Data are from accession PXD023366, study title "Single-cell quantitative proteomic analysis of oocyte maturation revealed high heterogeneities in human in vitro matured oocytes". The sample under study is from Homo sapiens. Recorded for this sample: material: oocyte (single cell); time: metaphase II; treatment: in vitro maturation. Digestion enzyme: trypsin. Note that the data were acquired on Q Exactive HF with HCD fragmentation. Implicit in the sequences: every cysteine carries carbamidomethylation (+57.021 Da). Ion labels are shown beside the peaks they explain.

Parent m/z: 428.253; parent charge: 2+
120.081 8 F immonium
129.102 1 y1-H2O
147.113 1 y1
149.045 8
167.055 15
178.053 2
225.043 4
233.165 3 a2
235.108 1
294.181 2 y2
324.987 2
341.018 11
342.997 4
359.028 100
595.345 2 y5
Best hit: FLTTVFK (prob. 75%)
Precursor neutral mass: 854.491 Da